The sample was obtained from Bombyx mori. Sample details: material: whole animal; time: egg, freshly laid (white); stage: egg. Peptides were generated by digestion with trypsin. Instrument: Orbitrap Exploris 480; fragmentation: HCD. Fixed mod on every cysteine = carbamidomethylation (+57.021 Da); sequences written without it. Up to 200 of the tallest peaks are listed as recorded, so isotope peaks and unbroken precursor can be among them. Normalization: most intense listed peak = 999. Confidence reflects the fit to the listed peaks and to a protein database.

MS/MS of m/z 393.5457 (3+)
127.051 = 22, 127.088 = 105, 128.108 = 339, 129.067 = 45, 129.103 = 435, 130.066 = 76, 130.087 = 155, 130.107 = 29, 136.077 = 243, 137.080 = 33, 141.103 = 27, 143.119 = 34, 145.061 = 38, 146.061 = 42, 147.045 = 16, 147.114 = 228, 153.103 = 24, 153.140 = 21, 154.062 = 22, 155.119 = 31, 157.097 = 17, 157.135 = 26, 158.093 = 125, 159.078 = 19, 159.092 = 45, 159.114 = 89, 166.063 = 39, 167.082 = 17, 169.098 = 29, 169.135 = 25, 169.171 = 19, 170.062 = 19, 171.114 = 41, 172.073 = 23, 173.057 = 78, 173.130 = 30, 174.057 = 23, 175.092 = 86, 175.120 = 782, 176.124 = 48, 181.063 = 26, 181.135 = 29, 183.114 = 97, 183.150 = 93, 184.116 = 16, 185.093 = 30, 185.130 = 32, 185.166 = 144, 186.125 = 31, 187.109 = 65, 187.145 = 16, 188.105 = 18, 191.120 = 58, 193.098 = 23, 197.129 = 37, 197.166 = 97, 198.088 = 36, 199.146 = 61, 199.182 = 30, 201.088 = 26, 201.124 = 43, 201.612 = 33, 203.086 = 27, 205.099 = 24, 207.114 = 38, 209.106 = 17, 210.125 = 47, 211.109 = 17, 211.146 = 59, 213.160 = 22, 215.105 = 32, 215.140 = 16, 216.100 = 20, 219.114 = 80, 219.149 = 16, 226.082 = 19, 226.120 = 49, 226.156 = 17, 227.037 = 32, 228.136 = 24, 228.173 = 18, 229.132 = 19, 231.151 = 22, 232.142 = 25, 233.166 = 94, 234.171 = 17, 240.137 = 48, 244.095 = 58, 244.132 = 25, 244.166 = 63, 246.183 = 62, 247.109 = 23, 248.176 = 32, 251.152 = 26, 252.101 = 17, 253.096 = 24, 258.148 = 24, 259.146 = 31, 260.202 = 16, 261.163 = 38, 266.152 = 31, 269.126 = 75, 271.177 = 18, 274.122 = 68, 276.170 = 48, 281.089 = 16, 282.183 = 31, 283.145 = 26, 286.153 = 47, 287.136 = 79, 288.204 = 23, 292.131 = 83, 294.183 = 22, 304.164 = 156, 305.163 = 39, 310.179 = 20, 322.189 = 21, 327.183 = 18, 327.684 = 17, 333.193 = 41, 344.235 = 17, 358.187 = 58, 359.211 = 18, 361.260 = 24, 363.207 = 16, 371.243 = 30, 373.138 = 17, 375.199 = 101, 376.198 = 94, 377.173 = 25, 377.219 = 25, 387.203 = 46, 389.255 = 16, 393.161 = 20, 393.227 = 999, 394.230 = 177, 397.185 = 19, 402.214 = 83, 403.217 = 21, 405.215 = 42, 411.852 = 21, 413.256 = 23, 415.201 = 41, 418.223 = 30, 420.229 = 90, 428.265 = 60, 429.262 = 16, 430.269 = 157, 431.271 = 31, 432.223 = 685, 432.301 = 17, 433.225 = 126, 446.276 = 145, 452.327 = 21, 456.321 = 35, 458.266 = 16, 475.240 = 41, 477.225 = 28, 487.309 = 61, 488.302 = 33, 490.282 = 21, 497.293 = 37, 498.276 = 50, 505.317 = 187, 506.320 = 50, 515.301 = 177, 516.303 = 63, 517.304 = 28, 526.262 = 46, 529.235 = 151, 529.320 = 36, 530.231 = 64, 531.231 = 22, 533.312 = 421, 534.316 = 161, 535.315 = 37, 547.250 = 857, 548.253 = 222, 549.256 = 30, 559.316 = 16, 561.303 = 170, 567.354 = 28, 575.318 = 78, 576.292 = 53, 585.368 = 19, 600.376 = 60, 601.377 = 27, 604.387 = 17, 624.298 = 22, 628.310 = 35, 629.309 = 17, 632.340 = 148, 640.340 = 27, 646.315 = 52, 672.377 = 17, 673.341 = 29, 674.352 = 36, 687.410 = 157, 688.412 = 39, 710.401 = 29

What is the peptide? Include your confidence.
KFGSLVDGAER, 0.99

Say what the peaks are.
127.05 is internal-GS-18 | 129.07 is internal-GA | 145.06 is internal-GS | 158.09 is y1-17 | 173.06 is internal-DG | 173.13 is internal-SL-28 | 175.12 is y1 | 176.12 is y1 iso1 | 183.11 is internal-SL-18 | 184.12 is internal-SL-18 iso1 | 185.17 is internal-LV-28 | 187.11 is internal-VD-28 | 188.11 is y3^2+ | 201.09 is internal-AE | 201.12 is internal-SL | 201.61 is b4-18^2+ | 205.10 is internal-FG | 213.16 is internal-LV | 215.11 is internal-VD | 240.14 is internal-GSL-18 | 244.10 is internal-DGA | 248.18 is a2 | 258.15 is internal-GSL | 259.15 is b2-17 | 274.12 is internal-FGS-18 | 276.17 is b2 | 286.15 is y2-18 | 287.14 is y2-17 | 292.13 is internal-FGS | 304.16 is y2 | 333.19 is b3 | 373.14 is internal-DGAE | 375.20 is y3 | 402.21 is b4-18 | 403.22 is b4-18 iso1 | 405.22 is internal-FGSL | 415.20 is y4-17 | 420.23 is b4 | 432.22 is y4 | 433.23 is y4 iso1 | 505.32 is a5 | 506.32 is a5 iso1 | 515.30 is b5-18 | 516.30 is b5-18 iso1 | 517.30 is b5-18 iso2 | 529.24 is y5-18 | 530.23 is y5-17 | 531.23 is y5-17 iso1 | 533.31 is b5 | 534.32 is b5 iso1 | 535.32 is b5 iso2 | 547.25 is y5 | 548.25 is y5 iso1 | 549.26 is y5 iso2 | 628.31 is y6-18 | 629.31 is y6-18 iso1 | 646.32 is y6

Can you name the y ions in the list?
y1, y2, y3, y4, y5 and y6.